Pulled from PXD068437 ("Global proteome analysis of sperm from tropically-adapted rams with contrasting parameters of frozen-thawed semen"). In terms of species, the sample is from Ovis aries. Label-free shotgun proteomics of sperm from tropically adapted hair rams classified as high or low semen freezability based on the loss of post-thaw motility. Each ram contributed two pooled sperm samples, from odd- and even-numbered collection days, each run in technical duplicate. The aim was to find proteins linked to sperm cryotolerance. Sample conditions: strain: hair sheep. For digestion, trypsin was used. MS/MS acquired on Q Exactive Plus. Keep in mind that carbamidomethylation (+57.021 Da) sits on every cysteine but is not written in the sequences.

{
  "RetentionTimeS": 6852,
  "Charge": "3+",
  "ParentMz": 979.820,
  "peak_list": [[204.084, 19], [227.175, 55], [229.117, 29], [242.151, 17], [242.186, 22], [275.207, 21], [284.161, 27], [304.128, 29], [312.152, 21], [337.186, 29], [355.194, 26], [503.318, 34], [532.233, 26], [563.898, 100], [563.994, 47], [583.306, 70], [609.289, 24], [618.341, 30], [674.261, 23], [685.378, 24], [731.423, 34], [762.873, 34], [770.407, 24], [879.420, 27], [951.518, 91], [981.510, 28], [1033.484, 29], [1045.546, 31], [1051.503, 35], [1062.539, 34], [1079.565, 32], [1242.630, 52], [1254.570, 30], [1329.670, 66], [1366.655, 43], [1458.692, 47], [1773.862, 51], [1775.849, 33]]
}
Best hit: PVSALDFSFSLSDLESYQGYIDDLKK, confident
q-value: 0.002
Residues whose order the peaks leave open: P1-S3, L5-D6, F7-S10, S12-D13, G19-Y20, D23-L24
Fragment annotation:
- internal-LD, 229.117
- internal-LK, 242.186
- y2, 275.207
- b3, 284.161
- b4-18, 337.186
- b4, 355.194
- y4, 503.318
- b6, 583.306
- y5, 618.341
- y6, 731.423
- y8, 951.518
- b10-18, 1033.484
- b10, 1051.503
- y9-17, 1062.539
- y9, 1079.565
- y10, 1242.630
- y11, 1329.670
- b13, 1366.655
- y12, 1458.692
- y15, 1773.862